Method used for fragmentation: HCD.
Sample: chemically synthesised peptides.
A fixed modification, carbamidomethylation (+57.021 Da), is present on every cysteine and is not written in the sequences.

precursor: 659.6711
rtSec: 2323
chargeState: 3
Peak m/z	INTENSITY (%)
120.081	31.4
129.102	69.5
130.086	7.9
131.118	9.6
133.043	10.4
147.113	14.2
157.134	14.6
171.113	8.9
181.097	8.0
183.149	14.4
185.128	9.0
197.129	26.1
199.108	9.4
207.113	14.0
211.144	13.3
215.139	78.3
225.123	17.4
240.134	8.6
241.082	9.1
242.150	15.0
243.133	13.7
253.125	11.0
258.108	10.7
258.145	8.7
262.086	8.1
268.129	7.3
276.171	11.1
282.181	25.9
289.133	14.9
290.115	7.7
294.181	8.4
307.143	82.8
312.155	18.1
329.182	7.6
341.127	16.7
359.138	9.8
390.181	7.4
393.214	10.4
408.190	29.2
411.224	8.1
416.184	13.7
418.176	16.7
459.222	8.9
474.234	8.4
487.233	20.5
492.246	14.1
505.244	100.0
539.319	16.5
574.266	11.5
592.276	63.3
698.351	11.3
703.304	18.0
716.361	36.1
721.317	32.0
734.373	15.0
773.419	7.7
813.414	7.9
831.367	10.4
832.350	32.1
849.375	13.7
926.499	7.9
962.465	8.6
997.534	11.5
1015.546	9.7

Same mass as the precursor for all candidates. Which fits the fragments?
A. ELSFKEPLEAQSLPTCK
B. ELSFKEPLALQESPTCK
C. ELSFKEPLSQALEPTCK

B
b and y ions matched: 7 for A, 12 for B and 7 for C.

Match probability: 99%
Explained peaks: Imm-F (120.08); y1-H2O (129.10); y1-NH3 (130.09); Imm-C(cam) (133.04); y1 (147.11); int LA-CO (157.13); int PT-CO (171.11); int PT-H2O (181.10); int PL-CO (183.15); int LA (185.13); int PT (199.11); int PL (211.14); a2 (215.14); b2-H2O (225.12); int KE-H2O (240.13); int LQ (242.15); b2 (243.13); y4 2+ (253.13); int QE (258.11); int KE (258.15); int TC (262.09); int FK (276.17); int PLA (282.18); y2-H2O (289.13); y2-NH3 (290.12); y2 (307.14); b3-H2O (312.16); int PTC-H2O (341.13); int PTC (359.14); y3-H2O (390.18); y3 (408.19); int EPLA (411.22); y7-H2O 2+ (416.18); b4-H2O (459.22); y4-H2O (487.23); int SFKE (492.25); y4 (505.24); y5-H2O (574.27); y5 (592.28); y6-H2O (703.30); b6-H2O (716.36); y6 (721.32); b6 (734.37); b7-H2O (813.41); y7-H2O (831.37); y7-NH3 (832.35); y7 (849.38); b8-H2O (926.50); y8 (962.47); b9-H2O (997.53); b9 (1015.55)